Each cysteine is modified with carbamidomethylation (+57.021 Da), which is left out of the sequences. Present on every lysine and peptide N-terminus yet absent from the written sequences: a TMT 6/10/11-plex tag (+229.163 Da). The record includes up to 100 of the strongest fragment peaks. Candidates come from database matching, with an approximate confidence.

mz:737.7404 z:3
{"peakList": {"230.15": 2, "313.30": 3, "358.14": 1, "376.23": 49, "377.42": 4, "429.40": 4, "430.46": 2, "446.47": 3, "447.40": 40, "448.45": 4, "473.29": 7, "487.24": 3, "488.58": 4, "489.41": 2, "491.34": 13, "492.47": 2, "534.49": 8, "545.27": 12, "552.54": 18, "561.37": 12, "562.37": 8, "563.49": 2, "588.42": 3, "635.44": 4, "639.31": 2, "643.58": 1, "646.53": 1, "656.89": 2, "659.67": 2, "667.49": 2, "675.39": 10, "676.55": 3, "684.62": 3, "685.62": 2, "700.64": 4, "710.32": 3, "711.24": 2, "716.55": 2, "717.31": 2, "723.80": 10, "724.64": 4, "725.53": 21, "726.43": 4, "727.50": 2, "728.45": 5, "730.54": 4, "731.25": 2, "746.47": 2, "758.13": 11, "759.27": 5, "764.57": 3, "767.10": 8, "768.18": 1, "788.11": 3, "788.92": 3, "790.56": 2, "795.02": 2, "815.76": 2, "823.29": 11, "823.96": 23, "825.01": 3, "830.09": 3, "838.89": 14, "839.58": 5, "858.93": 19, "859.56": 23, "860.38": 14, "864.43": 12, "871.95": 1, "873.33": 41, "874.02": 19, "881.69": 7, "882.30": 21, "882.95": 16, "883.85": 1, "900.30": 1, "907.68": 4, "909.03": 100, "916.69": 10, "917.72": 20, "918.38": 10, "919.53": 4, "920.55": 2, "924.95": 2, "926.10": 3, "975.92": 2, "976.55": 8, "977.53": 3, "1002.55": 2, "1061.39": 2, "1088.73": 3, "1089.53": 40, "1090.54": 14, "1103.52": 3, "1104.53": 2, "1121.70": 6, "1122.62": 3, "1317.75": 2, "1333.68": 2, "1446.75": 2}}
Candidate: EFADNLGIPFLETSAK via the M+1 peak
Match confidence: confident, 99%
Elemental formula: C96[13C]8H162N20[15N]2O30 | Monoisotopic mass: 2209.2036 Da | Share of listed intensity explained: 57% | Protein: RAB1A, member RAS oncogene family a (RAB1B, A0A671WC69) | Protein's organism: Sparus aurata | Observed mass: 2210.199 Da (M+1 peak)
Fragment ions:
376.23,y(1)
377.42,y(1) isotope
447.40,y(2)
448.45,y(2) isotope
534.49,y(3)
545.27,b(8) 2+
552.54,y(8)-H2O 2+
561.37,y(8) 2+
635.44,y(4)
723.80,b(11) 2+
746.47,y(5)-H2O
764.57,y(5)
830.09,b(13)-H2O 2+
838.89,b(13) 2+
859.56,y(6)-H2O
860.38,y(6)-H2O isotope
873.33,b(14)-H2O 2+
882.30,b(14) 2+
909.03,b(15)-H2O 2+
918.38,b(15) 2+
976.55,b(7)
977.53,b(7) isotope
1089.53,b(8)
1090.54,b(8) isotope
1121.70,y(8)
1122.62,y(8) isotope
1333.68,b(10)
1446.75,b(11)

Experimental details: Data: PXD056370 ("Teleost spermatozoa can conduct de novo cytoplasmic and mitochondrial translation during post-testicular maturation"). Origin (species): Sparus aurata. The proteins were cleaved with trypsin. Fragmentation used: CID. Expect fragment mass errors of up to 0.5 m/z.